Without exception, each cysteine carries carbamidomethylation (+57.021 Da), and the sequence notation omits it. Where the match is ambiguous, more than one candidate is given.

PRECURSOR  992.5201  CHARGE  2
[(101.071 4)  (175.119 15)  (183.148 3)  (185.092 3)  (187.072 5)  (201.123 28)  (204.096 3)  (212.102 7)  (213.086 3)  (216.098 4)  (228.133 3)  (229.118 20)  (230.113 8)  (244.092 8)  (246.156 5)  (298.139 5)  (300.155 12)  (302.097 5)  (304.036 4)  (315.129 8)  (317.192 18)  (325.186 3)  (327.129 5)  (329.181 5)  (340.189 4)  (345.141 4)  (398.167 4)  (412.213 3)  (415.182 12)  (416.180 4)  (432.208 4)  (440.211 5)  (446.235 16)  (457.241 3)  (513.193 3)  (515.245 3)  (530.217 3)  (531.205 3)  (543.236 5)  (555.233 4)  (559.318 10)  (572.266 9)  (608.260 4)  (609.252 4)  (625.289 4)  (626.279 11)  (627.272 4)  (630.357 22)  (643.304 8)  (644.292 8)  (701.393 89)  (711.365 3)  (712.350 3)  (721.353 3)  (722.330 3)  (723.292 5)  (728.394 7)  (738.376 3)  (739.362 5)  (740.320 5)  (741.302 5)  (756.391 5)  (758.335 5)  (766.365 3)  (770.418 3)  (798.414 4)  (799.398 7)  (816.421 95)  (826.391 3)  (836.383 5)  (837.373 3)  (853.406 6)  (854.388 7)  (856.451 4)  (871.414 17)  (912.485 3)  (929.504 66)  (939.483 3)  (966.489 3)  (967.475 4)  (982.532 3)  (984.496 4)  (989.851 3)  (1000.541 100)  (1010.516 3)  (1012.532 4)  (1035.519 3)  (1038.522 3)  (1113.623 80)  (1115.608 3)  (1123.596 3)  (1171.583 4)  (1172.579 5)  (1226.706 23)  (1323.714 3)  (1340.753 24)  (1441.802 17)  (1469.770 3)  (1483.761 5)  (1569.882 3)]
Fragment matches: 175.119 [y1] | 246.156 [y2] | 317.192 [y3] | 446.235 [y4] | 559.318 [y5] | 630.357 [y6] | 701.393 [y7] | 816.421 [y8] | 929.504 [y9] | 1000.541 [y10] | 1113.623 [y11] | 1226.706 [y12] | 1340.753 [y13] | 1441.802 [y14] | 229.118 [b2] | 300.155 [b3] | 415.182 [b4] | 543.236 [b5] | 644.292 [b6] | 758.335 [b7] | 871.414 [b8] | 984.496 [b9] | 798.414 [y8-H2O] | 799.398 [y8-NH3] | 912.485 [y9-NH3] | 982.532 [y10-H2O] | 1323.714 [y13-NH3] | 626.279 [b6-H2O] | 740.320 [b7-H2O] | 741.302 [b7-NH3] | 853.406 [b8-H2O] | 854.388 [b8-NH3] | 966.489 [b9-H2O] | 967.475 [b9-NH3] | 201.123 [a2] | 515.245 [a5] | 187.072 [internal AD] | 212.102 [internal QT-H2O] | 216.098 [internal TN] | 228.133 [internal NL] | 230.113 [internal QT] | 244.092 [internal DQ] | 315.129 [internal ADQ] | 327.129 [internal DQT-H2O] | 329.181 [internal TNL] | 345.141 [internal DQT] | 416.180 [internal ADQT] | 457.241 [internal QTNL] | 101.071 [immonium Q]
Best candidate: DIADQTNLLALN(+0.98)AAIEAAR
Certainty: 99%
Alternatives: none
PTMs: deamidation on N12
Chemical formula: C84H142N24O31
Calculated mass: 1983.0273 Da
Precursor mass error: -0.8 ppm
Matched intensity: 81%
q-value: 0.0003
Measured neutral mass: 1983.026 Da

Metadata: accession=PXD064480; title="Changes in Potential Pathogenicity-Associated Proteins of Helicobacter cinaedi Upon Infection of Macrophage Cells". Organism: Helicobacter cinaedi CCUG 18818 = ATCC BAA-847. Protease for the digest: trypsin. Recorded on Q Exactive HF.